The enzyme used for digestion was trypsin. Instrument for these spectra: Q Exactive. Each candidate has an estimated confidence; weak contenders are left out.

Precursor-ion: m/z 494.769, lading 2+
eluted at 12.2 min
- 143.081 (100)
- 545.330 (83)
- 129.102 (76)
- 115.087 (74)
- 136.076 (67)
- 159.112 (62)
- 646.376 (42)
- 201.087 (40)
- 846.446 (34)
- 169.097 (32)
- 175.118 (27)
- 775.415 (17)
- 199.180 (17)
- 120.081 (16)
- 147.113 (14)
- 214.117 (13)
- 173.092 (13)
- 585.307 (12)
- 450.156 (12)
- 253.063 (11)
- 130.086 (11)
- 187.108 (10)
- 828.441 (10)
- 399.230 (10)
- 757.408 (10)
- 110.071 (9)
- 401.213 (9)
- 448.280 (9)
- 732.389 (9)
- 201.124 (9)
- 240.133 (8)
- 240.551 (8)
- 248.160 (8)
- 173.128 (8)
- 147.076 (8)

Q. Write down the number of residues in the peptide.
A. 10 residues in total.

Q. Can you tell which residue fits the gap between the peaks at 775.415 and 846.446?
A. Difference 71.031, in line with alanine (A) (residue mass 71.037).

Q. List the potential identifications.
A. AAAETPSLTK, confident, 99%

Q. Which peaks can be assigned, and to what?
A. 143.081 [b2], 545.330 [y5], 129.102 [y1-H2O], 115.087 [a2], 646.376 [y6], 201.087 [int(AE)], 846.446 [y8], 775.415 [y7], 147.113 [y1], 214.117 [b3], 173.092 [int(AE-CO)], 130.086 [y1-NH3], 828.441 [y8-H2O], 757.408 [y7-H2O], 448.280 [y4], 201.124 [int(SL)], 248.160 [y2], 173.128 [int(SL-CO)]